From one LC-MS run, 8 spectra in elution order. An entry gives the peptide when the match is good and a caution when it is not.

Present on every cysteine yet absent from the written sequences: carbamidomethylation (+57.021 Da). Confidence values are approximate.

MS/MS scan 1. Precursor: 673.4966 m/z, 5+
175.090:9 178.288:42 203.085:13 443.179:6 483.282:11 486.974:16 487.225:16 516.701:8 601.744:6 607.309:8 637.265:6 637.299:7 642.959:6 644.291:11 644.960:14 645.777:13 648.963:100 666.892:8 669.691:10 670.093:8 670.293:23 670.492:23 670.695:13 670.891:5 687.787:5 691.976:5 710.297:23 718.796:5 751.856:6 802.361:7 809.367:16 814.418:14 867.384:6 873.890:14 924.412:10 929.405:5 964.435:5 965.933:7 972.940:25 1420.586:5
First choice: MAEENKWTDNAEPTEDSSDYHVTTSQHAR[+14.0157] (35%)
Peak annotations:
175.090 9 a2
178.288 42 unknown
203.085 13 b2
443.179 6 internal PTED
483.282 11 unknown
486.974 16 unknown
487.225 16 unknown
516.701 8 unknown
601.744 6 b10-NH3(2+)
607.309 8 y10(2+)
637.265 6 b11-NH3(2+)
637.299 7 unknown
642.959 6 unknown
644.291 11 unknown
644.960 14 unknown
645.777 13 b11(2+)
648.963 100 y17(3+)
666.892 8 unknown
669.691 10 unknown
670.093 8 parent-NH3(5+)
670.293 23 parent-NH3(5+)+i
670.492 23 parent-NH3(5+)+2i
670.695 13 parent-NH3(5+)+3i
670.891 5 unknown
687.787 5 unknown
691.976 5 y18(3+)
710.297 23 b12(2+)
718.796 5 unknown
751.856 6 y13(2+)
802.361 7 unknown
809.367 16 y14(2+)
814.418 14 y7
867.384 6 unknown
873.890 14 y15(2+)
924.412 10 y16(2+)
929.405 5 unknown
964.435 5 y17-NH3(2+)
965.933 7 unknown
972.940 25 y17(2+)
1420.586 5 unknown

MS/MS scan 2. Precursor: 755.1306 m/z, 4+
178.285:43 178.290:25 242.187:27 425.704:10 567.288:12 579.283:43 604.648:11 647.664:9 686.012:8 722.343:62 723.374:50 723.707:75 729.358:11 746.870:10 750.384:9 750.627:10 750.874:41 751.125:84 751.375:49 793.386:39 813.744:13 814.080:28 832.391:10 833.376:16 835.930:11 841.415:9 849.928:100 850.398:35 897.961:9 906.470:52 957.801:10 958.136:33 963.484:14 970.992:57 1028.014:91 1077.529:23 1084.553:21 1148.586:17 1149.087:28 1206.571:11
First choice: RAVIESENSAERDQLLENLQE[+14.0157]GM[+15.9949]EVK (35%)
Peak annotations:
178.285 43 unknown
178.290 25 unknown
242.187 27 unknown
425.704 10 y7(2+)
567.288 12 unknown
579.283 43 y5
604.648 11 b16(3+)
647.664 9 b17(3+)
686.012 8 unknown
722.343 62 y6
723.374 50 b19(3+)
723.707 75 b19(3+)+i
729.358 11 b13(2+)
746.870 10 unknown
750.384 9 unknown
750.627 10 parent-H2O(4+)
750.874 41 parent-NH3(4+)
751.125 84 parent-NH3(4+)+i
751.375 49 parent-NH3(4+)+2i
793.386 39 b14(2+)
813.744 13 b21(3+)
814.080 28 b21(3+)+i
832.391 10 y7-H2O
833.376 16 y7-NH3
835.930 11 unknown
841.415 9 b15-NH3(2+)
849.928 100 b15(2+)
850.398 35 y7
897.961 9 b16-NH3(2+)
906.470 52 b16(2+)
957.801 10 b25(3+)
958.136 33 b25(3+)+i
963.484 14 y8
970.992 57 b17(2+)
1028.014 91 b18(2+)
1077.529 23 y9
1084.553 21 b19(2+)
1148.586 17 b20(2+)
1149.087 28 b20(2+)+i
1206.571 11 y10

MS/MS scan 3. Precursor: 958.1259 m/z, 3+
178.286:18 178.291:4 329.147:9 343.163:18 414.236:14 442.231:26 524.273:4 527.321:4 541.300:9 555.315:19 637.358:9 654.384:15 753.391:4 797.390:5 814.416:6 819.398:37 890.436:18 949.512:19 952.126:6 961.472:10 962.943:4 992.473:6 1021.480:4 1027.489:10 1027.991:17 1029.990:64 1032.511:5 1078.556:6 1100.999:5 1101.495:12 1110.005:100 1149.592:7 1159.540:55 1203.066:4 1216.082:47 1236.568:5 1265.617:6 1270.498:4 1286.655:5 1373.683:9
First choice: IDNVLVCPNSNCISHAEPVSSSFAVR (90%)
Peak annotations:
178.286 18 unknown
178.291 4 unknown
329.147 9 internal DNV
343.163 18 b3
414.236 14 a4
442.231 26 b4
524.273 4 unknown
527.321 4 a5
541.300 9 unknown
555.315 19 b5
637.358 9 b6-NH3
654.384 15 b6
753.391 4 y7
797.390 5 b7-NH3
814.416 6 b7
819.398 37 unknown
890.436 18 unknown
949.512 19 y9
952.126 6 parent-H2O(3+)
961.472 10 unknown
962.943 4 unknown
992.473 6 unknown
1021.480 4 y19-NH3(2+)
1027.489 10 unknown
1027.991 17 unknown
1029.990 64 y19(2+)
1032.511 5 unknown
1078.556 6 y10
1100.999 5 y20-H2O(2+)
1101.495 12 y20-NH3(2+)
1110.005 100 y20(2+)
1149.592 7 y11
1159.540 55 y21(2+)
1203.066 4 unknown
1216.082 47 y22(2+)
1236.568 5 unknown
1265.617 6 y23(2+)
1270.498 4 unknown
1286.655 5 y12
1373.683 9 y13

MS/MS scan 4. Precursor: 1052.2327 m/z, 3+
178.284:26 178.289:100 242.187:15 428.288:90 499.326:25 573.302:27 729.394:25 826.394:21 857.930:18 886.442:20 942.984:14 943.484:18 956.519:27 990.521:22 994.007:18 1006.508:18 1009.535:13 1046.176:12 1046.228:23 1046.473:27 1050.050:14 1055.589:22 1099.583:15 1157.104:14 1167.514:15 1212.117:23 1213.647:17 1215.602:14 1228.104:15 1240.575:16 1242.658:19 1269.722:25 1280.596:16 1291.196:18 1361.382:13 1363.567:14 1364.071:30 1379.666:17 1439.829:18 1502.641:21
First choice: KHQMPAWHLITADGQGITLVNIGVGPSNAK isolated at M+1 (90%)
Peak annotations:
178.284 26 unknown
178.289 100 unknown
242.187 15 unknown
428.288 90 unknown
499.326 25 unknown
573.302 27 y6
729.394 25 y8
826.394 21 unknown
857.930 18 b15(2+)
886.442 20 b16(2+)
942.984 14 b17(2+)
943.484 18 b17(2+)+i
956.519 27 y10
990.521 22 unknown
994.007 18 unknown
1006.508 18 unknown
1009.535 13 unknown
1046.176 12 unknown
1046.228 23 parent-NH3(3+)
1046.473 27 unknown
1050.050 14 b19(2+)
1055.589 22 y11
1099.583 15 b20(2+)
1157.104 14 unknown
1167.514 15 unknown
1212.117 23 unknown
1213.647 17 unknown
1215.602 14 unknown
1228.104 15 unknown
1240.575 16 unknown
1242.658 19 b10
1269.722 25 y13
1280.596 16 unknown
1291.196 18 b24(2+)
1361.382 13 unknown
1363.567 14 unknown
1364.071 30 unknown
1379.666 17 unknown
1439.829 18 y15
1502.641 21 unknown

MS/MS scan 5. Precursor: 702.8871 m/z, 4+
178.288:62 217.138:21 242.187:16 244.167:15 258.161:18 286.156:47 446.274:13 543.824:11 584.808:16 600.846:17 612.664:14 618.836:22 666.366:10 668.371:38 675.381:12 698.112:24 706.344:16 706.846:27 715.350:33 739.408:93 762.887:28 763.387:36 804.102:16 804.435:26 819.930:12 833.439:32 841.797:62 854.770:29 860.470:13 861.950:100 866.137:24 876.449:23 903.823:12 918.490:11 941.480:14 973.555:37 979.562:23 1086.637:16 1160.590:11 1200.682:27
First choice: VWIFKGEILGGMAAVEQPE[+14.0157]KPAAQPK (70%); or VWIFKGEILGGMAAVEQPEK[+14.0157]PAAQPK (10%)
The doubt is over which residue is modified.
Peak annotations under the best match:
178.288 62 unknown
217.138 21 unknown
242.187 16 unknown
244.167 15 y2
258.161 18 a2
286.156 47 b2
446.274 13 unknown
543.824 11 b9(2+)
584.808 16 unknown
600.846 17 b11(2+)
612.664 14 y18(3+)
618.836 22 y11(2+)
666.366 10 b12(2+)
668.371 38 y12(2+)
675.381 12 unknown
698.112 24 unknown
706.344 16 unknown
706.846 27 unknown
715.350 33 unknown
739.408 93 y14(2+)
762.887 28 unknown
763.387 36 unknown
804.102 16 y23(3+)
804.435 26 y23(3+)+i
819.930 12 unknown
833.439 32 y16(2+)
841.797 62 y24(3+)
854.770 29 unknown
860.470 13 b7
861.950 100 y17(2+)
866.137 24 unknown
876.449 23 unknown
903.823 12 y25(3+)
918.490 11 y18(2+)
941.480 14 unknown
973.555 37 b8
979.562 23 y9
1086.637 16 b9
1160.590 11 unknown
1200.682 27 b11

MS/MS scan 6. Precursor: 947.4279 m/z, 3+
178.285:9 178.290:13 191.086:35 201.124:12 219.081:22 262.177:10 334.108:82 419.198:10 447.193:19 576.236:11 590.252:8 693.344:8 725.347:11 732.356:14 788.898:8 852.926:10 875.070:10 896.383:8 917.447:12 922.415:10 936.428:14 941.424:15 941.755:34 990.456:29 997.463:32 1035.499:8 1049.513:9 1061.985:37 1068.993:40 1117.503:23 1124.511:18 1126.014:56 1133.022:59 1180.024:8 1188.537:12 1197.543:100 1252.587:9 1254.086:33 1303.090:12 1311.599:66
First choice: SMDLEQE[+14.0157]CEQLREELNETNSE[+14.0157]TK (35%); or SMDLE[+14.0157]QECEQLREELNETNSE[+14.0157]TK (35%); or SMDLEQE[+14.0157]CEQLREELNETNSETK[+14.0157] (5%); or SMDLE[+14.0157]QECEQLREELNETNSETK[+14.0157] (5%)
The doubt is over which residue is modified.
Peak annotations under the best match:
178.285 9 unknown
178.290 13 unknown
191.086 35 a2
201.124 12 unknown
219.081 22 b2
262.177 10 unknown
334.108 82 b3
419.198 10 a4
447.193 19 b4
576.236 11 b5
590.252 8 unknown
693.344 8 y6
725.347 11 unknown
732.356 14 y12(2+)
788.898 8 y13(2+)
852.926 10 y14(2+)
875.070 10 unknown
896.383 8 b14(2+)
917.447 12 y15(2+)
922.415 10 unknown
936.428 14 y8
941.424 15 parent-H2O(3+)
941.755 34 parent-NH3(3+)
990.456 29 unknown
997.463 32 y16(2+)
1035.499 8 unknown
1049.513 9 y9
1061.985 37 unknown
1068.993 40 y17(2+)
1117.503 23 unknown
1124.511 18 y18-NH3(2+)
1126.014 56 unknown
1133.022 59 y18(2+)
1180.024 8 unknown
1188.537 12 y19-H2O(2+)
1197.543 100 y19(2+)
1252.587 9 unknown
1254.086 33 y20(2+)
1303.090 12 y21-NH3(2+)
1311.599 66 y21(2+)

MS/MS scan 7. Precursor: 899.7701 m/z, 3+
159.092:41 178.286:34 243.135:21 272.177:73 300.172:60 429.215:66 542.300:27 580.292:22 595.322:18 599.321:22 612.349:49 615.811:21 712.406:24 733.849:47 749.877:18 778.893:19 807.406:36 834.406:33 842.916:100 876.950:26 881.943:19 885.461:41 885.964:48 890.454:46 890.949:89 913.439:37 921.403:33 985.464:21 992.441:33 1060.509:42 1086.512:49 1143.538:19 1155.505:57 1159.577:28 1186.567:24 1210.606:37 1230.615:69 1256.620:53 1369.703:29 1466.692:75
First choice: AFGAMHNAIFVAPTLYAYDFYADK isolated at M+1 (90%)
Peak annotations:
159.092 41 unknown
178.286 34 unknown
243.135 21 unknown
272.177 73 unknown
300.172 60 unknown
429.215 66 unknown
542.300 27 unknown
580.292 22 b11(2+)
595.322 18 unknown
599.321 22 unknown
612.349 49 unknown
615.811 21 b12(2+)
712.406 24 unknown
733.849 47 y12(2+)
749.877 18 unknown
778.893 19 unknown
807.406 36 unknown
834.406 33 unknown
842.916 100 unknown
876.950 26 unknown
881.943 19 unknown
885.461 41 unknown
885.964 48 unknown
890.454 46 unknown
890.949 89 unknown
913.439 37 b9
921.403 33 y7
985.464 21 unknown
992.441 33 y8
1060.509 42 b10
1086.512 49 unknown
1143.538 19 unknown
1155.505 57 y9
1159.577 28 b11
1186.567 24 unknown
1210.606 37 unknown
1230.615 69 b12
1256.620 53 unknown
1369.703 29 unknown
1466.692 75 y12

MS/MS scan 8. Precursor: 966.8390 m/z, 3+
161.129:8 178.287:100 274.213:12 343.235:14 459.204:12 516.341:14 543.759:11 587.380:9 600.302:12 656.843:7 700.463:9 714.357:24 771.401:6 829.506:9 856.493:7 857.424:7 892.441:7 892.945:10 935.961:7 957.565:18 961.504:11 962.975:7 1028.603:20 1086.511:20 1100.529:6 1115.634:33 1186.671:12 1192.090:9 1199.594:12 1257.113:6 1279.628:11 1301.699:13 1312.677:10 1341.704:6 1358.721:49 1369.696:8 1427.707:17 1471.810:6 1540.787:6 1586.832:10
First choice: unidentified

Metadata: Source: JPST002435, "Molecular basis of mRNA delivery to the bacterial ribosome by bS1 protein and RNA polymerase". The sample originates from Escherichia coli. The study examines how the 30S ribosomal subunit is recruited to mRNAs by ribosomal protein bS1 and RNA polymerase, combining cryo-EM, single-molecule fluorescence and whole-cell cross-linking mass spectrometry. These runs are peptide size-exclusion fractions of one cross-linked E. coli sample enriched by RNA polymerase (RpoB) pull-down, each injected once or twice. Whole-cell cross-linking of E. coli, RpoB pull-down, digestion, peptide size-exclusion chromatography fractionation; LC-MS/MS on Orbitrap Fusion Lumos. Sample conditions: fraction: peptide SEC fraction 7. Enzyme: trypsin. Acquisition: HCD on Orbitrap Fusion Lumos.